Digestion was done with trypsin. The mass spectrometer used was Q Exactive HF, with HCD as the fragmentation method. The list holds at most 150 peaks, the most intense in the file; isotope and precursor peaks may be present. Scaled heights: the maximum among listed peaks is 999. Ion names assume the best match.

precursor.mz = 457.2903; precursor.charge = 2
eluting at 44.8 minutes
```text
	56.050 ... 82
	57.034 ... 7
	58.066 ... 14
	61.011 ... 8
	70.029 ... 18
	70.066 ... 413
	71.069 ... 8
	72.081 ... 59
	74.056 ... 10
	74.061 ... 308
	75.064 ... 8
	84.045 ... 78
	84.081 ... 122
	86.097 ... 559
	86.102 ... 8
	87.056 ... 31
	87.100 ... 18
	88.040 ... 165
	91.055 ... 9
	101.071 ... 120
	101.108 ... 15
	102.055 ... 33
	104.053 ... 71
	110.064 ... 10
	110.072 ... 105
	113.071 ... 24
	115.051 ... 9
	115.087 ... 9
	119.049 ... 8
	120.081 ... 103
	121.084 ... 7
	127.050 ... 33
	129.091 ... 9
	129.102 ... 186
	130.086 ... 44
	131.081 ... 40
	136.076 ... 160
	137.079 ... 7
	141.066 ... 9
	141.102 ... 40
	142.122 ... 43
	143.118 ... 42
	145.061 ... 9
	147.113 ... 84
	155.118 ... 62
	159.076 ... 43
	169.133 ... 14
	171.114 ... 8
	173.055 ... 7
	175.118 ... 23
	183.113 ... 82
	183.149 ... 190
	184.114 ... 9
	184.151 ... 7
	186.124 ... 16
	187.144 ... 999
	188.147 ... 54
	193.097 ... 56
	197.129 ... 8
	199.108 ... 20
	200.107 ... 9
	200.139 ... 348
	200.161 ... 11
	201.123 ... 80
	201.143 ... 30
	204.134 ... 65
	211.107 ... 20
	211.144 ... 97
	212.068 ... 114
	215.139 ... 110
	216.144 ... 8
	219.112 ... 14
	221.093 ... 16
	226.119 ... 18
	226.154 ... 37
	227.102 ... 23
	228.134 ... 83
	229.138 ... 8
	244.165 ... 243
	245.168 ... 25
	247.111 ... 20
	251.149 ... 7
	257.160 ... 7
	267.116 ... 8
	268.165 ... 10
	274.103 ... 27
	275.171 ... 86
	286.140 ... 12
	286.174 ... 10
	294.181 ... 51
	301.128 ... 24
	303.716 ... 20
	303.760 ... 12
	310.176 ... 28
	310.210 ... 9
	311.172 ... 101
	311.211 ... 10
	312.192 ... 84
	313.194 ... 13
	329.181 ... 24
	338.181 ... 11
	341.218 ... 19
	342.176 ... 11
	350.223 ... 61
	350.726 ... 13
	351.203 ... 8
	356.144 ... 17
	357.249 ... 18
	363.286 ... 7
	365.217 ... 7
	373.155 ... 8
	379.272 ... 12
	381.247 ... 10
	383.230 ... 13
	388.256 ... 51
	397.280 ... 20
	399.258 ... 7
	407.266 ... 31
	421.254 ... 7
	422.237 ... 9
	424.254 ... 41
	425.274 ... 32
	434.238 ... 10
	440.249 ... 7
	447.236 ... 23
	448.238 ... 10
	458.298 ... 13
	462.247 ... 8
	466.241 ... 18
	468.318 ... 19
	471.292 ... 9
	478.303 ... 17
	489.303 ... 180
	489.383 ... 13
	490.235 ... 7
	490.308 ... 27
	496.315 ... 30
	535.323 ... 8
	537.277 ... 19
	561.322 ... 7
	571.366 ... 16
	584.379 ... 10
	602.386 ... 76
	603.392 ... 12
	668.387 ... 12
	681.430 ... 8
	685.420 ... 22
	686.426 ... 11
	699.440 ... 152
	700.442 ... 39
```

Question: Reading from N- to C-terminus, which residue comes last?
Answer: Lysine, K.

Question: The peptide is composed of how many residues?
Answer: Length: 9 residues.

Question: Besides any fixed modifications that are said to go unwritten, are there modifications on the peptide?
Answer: No.

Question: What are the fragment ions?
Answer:
147.113	y1 +K
204.134	y2 +G
275.171	y3 +A
388.256	y4 +L
489.303	y5 +T
602.386	y6 +L
699.440	y7 +P
350.223	y7(2+)
215.139	b2 +TI
312.192	b3 +P
425.274	b4 +L
129.102	y1-18
130.086	y1-17
186.124	y2-18
257.160	y3-18
471.292	y5-18
584.379	y6-18
681.430	y7-18
341.218	y7-18(2+)
197.129	b2-18
294.181	b3-18
407.266	b4-18
74.061	a1
187.144	a2
397.280	a4
183.149	internal IP-28
211.144	internal IP
268.165	internal TLA-18
286.174	internal TLA
399.258	internal LTLA
496.315	internal PLTLA
70.066	imm P
84.081	imm K-17
86.097	imm L/I
101.108	imm K
71.069	imm P+i
75.064	a1+i
87.100	imm L/I+i
184.151	internal IP-28+i
188.147	a2+i
216.144	b2+i
313.194	b3+i
350.726	y7(2+)+i
490.308	y5+i
603.392	y6+i
700.442	y7+i

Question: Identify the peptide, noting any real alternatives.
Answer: TIPLTLAGK
Confidence: 0.99
Close rivals: none

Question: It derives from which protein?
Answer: Superfamily II DNA and RNA helicase (SrmB) (R53137_KAKDMLNK_01056, A0ABN9YUM9), residues 31 to 39 (other genes whose proteins hold it: 1).